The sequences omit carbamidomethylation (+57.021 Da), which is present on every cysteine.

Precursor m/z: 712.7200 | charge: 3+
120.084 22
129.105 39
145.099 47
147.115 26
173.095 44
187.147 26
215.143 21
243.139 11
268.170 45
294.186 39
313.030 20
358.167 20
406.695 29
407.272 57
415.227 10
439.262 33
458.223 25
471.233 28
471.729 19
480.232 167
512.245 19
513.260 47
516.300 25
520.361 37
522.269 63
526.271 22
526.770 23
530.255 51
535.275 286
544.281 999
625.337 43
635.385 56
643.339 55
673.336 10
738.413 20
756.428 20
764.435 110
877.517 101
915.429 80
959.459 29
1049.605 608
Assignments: Imm-F = 120.08; y1-18 = 129.11; int AT-28 = 145.10; y1 = 147.12; int AT = 173.10; int TI-28 = 187.15; int TI = 215.14; int IE = 243.14; y2 = 294.19; int IED = 358.17; y3 = 407.27; int ATIE = 415.23; y7^2+ = 439.26; b9-17^2+ = 471.73; y9-18^2+ = 516.30; y4 = 520.36; y5 = 635.39; y6 = 764.44; y7 = 877.52; y9 = 1049.61
Suggested sequence: LKEDESGSLKATIEDILFK (90%)
Theoretical neutral mass: 2135.1362 Da
Precursor error: +0.9 ppm
Explained intensity: 39%
Bonds covered: 8 of 18
Precursor neutral mass: 2135.138 Da
Residues whose order the peaks leave open: L1-K10, A11-T12

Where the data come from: Species of origin: Homo sapiens. Ions fragmented via HCD.